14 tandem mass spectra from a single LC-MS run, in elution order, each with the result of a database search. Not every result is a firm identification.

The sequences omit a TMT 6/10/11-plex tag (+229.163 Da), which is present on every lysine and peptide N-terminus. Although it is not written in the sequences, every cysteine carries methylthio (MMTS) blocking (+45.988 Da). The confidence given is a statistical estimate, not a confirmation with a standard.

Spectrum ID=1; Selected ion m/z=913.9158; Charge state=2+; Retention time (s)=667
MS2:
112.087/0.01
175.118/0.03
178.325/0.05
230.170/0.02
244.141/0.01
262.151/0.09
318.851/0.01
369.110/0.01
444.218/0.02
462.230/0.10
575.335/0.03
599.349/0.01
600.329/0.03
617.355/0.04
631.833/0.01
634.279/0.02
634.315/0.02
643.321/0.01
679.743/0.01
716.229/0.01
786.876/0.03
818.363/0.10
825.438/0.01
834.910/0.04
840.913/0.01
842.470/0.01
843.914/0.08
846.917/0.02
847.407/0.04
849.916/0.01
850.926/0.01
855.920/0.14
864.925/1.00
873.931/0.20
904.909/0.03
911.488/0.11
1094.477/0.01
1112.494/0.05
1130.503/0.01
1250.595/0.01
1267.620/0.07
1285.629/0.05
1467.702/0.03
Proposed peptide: SGSRPQS[+79.9663]PSGDAESR
Confidence in the match: secure
Modified residues: phosphorylation on S7
Taxon: Mus musculus
Precursor neutral mass: 1825.817 Da
Fragment annotation:
- 864.925: p-98^2
- 911.488: b7-98
- 818.363: y8
- 462.230: y4
- 262.151: y2
- 1267.620: b11-98
- 1112.494: y11-98
- 617.355: b4
- 175.118: y1
- 1467.702: b13-98
- 600.329: b4-17
- 904.909: p-18^2
- 444.218: y4-18
- 634.279: y6
- 634.315: b11-98^2
- 230.170: whole tag
- 842.470: b6
- 244.141: y2-18
- 825.438: b6-17
- 599.349: b4-18
- 112.087: Imm-R-17

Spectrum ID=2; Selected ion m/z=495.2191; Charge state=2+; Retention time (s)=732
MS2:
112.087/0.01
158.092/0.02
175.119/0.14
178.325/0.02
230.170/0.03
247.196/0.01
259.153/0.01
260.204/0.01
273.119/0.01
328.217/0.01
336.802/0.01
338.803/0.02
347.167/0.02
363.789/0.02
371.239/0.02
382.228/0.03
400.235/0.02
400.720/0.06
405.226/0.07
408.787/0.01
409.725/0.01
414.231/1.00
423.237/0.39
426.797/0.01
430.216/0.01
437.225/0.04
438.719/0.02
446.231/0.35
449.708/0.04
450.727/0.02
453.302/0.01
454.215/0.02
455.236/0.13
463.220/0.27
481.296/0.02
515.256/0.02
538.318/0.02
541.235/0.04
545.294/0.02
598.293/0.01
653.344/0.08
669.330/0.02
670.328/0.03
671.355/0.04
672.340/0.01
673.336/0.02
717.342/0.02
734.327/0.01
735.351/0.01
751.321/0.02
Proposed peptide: unknown
Precursor neutral mass: 988.424 Da

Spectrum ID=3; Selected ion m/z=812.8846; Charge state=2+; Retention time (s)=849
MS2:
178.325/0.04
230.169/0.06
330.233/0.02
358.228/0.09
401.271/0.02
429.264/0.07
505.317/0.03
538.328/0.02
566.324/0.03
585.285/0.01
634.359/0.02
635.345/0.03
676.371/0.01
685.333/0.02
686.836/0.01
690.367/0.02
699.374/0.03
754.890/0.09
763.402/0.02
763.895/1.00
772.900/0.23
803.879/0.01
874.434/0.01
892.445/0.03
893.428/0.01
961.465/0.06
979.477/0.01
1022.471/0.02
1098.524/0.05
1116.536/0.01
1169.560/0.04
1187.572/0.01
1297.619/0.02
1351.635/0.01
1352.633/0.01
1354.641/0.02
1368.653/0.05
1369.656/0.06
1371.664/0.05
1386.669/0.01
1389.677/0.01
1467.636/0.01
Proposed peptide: no reliable match
Precursor neutral mass: 1623.755 Da

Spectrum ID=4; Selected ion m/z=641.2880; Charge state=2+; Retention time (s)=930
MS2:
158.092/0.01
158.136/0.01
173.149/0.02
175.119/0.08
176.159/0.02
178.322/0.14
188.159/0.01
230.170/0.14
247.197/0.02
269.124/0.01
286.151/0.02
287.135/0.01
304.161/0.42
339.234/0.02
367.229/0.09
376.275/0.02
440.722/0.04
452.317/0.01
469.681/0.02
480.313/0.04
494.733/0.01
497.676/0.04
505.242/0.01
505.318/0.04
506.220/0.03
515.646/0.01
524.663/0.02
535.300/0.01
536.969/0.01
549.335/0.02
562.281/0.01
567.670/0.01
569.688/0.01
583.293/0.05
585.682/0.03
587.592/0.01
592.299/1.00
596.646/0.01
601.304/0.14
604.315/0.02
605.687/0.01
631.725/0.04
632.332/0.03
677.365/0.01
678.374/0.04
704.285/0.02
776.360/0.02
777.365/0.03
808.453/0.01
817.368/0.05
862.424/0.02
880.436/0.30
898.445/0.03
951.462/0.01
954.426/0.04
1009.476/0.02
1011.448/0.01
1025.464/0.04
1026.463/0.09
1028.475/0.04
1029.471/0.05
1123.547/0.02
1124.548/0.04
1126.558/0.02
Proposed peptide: HIS[+79.9663]ESDER
Confidence in the match: probable
Modified residues: phosphorylation on S3
Taxon: Mus musculus
Precursor neutral mass: 1280.561 Da
Fragment annotation:
- 592.299: p-98^2
- 304.161: y2
- 880.436: b6-98
- 230.170: whole tag
- 367.229: b1
- 175.119: y1
- 817.368: y7-98
- 678.374: b4-98
- 480.313: b2
- 440.722: b6-98^2
- 506.220: y4
- 704.285: y6-98
- 339.234: a1
- 1009.476: b7-98
- 549.335: b3-98
- 776.360: b4
- 286.151: y2-18
- 287.135: y2-17
- 158.092: y1-17
- 505.242: b7-98^2
- 452.317: a2

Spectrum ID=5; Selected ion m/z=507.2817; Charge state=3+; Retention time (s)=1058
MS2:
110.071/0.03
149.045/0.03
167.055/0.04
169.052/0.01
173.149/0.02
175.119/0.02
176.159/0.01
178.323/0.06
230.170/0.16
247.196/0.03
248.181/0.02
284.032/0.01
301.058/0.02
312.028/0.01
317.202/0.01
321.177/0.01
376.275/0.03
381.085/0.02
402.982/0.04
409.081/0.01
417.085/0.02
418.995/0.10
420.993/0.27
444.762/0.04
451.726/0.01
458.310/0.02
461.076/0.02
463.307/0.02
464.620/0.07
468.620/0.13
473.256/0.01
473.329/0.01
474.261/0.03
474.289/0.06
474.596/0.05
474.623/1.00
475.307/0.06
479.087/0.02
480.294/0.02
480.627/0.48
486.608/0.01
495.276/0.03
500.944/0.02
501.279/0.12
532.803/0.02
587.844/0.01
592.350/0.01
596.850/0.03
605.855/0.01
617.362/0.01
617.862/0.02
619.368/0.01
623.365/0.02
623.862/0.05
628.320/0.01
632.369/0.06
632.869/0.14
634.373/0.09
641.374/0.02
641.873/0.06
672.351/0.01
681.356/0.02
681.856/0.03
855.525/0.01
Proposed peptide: SS[+79.9663]SKESK
Confidence in the match: outside chance
Not ruled out: SSS[+79.9663]KESK (outside chance)
Same sequence; the site is what is uncertain.
Precursor neutral mass: 1518.823 Da
Fragment annotation (first sequence):
- 474.623: p-98^3
- 230.170: whole tag
- 501.279: p-18^3
- 475.307: y4^2
- 376.275: y1
- 463.307: y2
- 592.350: y3
- 317.202: b1
- 473.256: b3-98

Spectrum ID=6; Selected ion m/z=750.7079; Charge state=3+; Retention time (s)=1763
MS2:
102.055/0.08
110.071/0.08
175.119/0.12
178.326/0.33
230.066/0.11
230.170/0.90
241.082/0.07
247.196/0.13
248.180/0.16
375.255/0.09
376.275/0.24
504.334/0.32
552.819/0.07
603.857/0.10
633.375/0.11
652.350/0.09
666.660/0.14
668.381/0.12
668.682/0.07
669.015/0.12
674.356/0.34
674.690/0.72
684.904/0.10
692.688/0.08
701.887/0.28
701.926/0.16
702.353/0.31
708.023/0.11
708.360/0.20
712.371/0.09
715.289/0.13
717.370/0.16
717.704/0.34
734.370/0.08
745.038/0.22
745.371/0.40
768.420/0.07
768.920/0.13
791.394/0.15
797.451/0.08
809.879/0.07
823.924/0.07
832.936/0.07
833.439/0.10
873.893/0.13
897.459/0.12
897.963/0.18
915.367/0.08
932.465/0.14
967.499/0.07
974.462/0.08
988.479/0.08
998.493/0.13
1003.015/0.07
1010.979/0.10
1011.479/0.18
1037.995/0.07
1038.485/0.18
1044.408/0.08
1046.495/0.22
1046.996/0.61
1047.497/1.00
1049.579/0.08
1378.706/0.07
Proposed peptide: no peptide assigned
Precursor neutral mass: 2249.102 Da

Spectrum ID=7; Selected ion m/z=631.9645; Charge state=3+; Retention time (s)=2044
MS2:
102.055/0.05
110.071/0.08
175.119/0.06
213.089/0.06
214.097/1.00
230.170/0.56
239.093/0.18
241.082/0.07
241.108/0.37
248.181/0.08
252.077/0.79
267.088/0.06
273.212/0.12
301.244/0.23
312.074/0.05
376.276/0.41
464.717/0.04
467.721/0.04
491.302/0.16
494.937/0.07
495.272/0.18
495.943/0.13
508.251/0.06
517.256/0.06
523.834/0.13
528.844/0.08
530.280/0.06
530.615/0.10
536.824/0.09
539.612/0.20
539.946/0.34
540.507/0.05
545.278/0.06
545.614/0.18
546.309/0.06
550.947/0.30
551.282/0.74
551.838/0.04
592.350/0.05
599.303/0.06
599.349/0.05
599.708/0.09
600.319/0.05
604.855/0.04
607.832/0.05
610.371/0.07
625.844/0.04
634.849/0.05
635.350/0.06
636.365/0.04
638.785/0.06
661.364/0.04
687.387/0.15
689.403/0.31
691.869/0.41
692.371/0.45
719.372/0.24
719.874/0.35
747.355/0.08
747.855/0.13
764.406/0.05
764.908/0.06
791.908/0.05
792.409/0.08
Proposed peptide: unidentified
Precursor neutral mass: 1892.872 Da

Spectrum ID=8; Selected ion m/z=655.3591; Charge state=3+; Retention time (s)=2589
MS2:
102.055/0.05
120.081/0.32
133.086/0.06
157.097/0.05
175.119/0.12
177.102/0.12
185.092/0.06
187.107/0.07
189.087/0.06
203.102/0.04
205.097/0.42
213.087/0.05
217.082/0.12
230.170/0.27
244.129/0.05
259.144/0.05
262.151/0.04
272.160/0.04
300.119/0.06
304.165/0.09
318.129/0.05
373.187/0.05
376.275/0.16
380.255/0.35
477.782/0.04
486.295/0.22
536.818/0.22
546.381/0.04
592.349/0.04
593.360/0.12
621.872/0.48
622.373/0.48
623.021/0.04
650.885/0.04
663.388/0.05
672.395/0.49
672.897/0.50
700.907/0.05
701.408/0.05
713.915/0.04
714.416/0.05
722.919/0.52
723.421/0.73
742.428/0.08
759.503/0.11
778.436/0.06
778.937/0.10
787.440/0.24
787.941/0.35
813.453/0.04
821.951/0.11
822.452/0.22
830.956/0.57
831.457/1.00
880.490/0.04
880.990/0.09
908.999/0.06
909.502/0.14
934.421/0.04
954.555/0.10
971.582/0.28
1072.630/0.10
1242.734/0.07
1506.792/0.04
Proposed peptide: none found
Precursor neutral mass: 1963.055 Da

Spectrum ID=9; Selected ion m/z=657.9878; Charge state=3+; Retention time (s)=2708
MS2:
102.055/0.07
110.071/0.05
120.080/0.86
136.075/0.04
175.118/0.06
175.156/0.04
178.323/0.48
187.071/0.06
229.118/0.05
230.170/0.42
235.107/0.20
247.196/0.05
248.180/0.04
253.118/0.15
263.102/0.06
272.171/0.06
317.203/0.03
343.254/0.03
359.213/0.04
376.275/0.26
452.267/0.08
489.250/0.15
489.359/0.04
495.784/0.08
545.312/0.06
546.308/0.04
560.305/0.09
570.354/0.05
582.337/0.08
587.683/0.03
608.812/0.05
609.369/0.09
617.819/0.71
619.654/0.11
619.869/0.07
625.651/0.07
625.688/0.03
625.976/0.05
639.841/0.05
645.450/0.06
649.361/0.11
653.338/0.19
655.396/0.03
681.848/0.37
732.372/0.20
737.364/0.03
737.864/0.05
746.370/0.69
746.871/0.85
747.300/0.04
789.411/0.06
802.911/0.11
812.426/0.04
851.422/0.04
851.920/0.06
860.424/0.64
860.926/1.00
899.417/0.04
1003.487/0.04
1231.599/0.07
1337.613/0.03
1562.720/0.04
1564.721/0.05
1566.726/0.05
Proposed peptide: unknown
Precursor neutral mass: 1970.942 Da

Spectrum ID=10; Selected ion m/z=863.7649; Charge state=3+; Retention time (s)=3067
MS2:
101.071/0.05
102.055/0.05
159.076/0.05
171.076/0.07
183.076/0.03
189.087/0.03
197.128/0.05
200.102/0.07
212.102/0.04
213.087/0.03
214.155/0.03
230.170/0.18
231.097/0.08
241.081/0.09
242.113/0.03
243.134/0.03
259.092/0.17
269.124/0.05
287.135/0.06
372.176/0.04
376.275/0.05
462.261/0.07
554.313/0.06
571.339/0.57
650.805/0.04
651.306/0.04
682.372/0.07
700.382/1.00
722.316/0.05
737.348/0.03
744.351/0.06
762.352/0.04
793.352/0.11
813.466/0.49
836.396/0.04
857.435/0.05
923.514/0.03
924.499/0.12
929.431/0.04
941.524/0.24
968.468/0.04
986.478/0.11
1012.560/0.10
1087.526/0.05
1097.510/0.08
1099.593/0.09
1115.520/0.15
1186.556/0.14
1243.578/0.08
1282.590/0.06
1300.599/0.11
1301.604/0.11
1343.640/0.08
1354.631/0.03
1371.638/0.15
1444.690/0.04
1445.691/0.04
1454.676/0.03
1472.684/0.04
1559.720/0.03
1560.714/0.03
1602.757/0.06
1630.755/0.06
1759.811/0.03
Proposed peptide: no confident match
Precursor neutral mass: 2588.273 Da

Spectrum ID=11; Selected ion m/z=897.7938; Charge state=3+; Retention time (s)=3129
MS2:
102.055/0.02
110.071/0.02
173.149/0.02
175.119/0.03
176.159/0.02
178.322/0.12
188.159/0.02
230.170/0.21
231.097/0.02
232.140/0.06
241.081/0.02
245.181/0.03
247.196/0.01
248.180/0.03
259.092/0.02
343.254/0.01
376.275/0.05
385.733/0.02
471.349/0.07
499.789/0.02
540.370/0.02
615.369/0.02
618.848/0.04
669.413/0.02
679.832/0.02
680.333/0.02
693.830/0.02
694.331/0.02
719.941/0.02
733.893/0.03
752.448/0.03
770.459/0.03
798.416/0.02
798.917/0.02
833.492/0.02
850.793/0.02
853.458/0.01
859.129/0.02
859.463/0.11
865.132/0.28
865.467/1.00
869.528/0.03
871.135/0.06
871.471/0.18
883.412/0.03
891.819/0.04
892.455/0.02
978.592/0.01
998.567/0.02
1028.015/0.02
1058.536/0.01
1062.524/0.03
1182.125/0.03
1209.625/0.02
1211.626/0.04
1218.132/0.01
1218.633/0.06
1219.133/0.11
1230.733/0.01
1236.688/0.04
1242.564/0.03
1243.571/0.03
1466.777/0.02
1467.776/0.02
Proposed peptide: not identified
Precursor neutral mass: 2690.360 Da

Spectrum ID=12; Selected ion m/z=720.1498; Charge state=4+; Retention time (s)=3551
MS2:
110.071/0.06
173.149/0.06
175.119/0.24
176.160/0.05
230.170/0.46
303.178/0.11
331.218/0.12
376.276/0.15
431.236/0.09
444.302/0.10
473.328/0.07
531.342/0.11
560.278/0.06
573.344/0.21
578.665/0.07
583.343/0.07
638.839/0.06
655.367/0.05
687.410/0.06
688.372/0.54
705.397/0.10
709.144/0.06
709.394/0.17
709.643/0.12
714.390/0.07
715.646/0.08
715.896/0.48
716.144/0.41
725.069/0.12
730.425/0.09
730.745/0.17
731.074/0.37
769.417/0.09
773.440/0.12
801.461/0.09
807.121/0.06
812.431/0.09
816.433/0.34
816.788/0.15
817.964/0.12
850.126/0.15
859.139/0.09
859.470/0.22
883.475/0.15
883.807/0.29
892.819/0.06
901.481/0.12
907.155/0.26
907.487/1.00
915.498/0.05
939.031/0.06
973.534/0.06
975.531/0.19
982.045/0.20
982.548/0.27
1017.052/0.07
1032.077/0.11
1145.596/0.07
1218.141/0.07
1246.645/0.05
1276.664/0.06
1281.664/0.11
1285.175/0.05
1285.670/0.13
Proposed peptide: TLEDQVSELKTKEEEQQR
Confidence in the match: secure
Modified residues: only the fixed ones
Taxon: Mus musculus
Precursor neutral mass: 2876.570 Da
Fragment annotation:
- 688.372: b4
- 715.896: p-17^4
- 230.170: whole tag
- 716.144: p-17^4 iso1
- 731.074: y14^3 iso1
- 816.433: b5
- 982.548: y12^2 iso1
- 175.119: y1
- 859.470: b16^3 iso1
- 573.344: b3
- 982.045: y12^2
- 730.745: y14^3
- 331.218: b1
- 773.440: b14^3
- 303.178: y2
- 444.302: b2
- 801.461: b10^2
- 859.139: b16^3
- 730.425: b13^3
- 431.236: y3
- 715.646: p-18^4
- 560.278: y4
- 1276.664: y8
- 638.839: y8^2
- 687.410: b12^3
- 973.534: y12-17^2
- 915.498: b6

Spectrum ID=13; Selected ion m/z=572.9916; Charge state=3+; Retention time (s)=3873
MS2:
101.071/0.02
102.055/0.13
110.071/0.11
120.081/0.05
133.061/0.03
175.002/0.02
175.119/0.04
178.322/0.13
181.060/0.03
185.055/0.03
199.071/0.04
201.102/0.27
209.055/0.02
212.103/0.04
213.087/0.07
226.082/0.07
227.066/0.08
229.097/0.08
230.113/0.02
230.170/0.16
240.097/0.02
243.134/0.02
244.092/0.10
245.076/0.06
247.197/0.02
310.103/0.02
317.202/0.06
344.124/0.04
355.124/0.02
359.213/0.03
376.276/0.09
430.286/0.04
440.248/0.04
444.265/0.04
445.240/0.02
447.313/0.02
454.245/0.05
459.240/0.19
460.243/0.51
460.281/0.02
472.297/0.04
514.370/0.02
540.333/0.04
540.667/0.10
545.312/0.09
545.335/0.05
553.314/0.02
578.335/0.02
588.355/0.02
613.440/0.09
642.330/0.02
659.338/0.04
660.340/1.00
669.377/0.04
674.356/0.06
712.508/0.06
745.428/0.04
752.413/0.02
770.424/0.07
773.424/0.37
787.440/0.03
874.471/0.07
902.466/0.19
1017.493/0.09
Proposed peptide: GIASET[+79.9663]HVVLILR
Confidence in the match: uncertain
Not ruled out: GIAS[+79.9663]ETHVVLILR (outside chance)
Same sequence; the site is what is uncertain.
Precursor neutral mass: 1715.953 Da
Fragment annotation (first sequence):
- 230.170: whole tag
- 102.055: Imm-E
- 110.071: Imm-H
- 613.440: y5
- 770.424: b6-98
- 712.508: y6
- 454.245: b7-98^2
- 175.119: y1
- 669.377: b5-18
- 540.333: p-98^3
- 514.370: y4
- 553.314: b9-98^2

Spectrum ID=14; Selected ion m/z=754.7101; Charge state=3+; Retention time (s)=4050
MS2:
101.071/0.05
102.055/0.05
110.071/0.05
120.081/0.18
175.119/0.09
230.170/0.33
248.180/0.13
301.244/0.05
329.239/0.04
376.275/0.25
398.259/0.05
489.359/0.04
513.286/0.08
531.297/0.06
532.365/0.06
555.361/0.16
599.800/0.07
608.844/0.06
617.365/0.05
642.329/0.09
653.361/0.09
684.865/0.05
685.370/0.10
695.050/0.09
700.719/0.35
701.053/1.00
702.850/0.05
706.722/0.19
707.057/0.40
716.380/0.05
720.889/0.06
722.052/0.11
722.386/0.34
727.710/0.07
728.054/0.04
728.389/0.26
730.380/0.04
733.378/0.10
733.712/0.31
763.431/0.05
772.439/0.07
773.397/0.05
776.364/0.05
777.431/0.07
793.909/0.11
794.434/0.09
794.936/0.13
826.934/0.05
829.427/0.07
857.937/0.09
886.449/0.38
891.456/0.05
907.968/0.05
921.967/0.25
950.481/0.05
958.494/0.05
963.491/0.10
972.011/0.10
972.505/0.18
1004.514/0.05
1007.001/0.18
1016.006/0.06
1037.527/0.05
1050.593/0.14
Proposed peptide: unknown
Precursor neutral mass: 2261.108 Da

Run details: The sample derives from Mus musculus. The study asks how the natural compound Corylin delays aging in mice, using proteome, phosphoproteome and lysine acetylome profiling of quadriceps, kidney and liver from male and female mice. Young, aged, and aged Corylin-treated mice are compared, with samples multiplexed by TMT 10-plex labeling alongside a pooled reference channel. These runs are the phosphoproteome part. Tissue proteins extracted, trypsin digested, TMT 10-plex labeled and pooled; acetyl-lysine immunoaffinity enrichment, then TiO2 phosphopeptide enrichment of flow-through; 2D nanoLC-MS/MS on Dionex UltiMate 3000 with Orbitrap Fusion Lumos, MS2 quantification. Conditions of this sample: strain: C57BL/6J; material: quadriceps muscle; extract: TiO2 phosphopeptide enrichment (acetyl-lysine flow-through); sex: female; mixed groups: young, aged, aged + Corylin, pooled reference. The enzyme used for digestion was trypsin. Instrument = Orbitrap Fusion Lumos.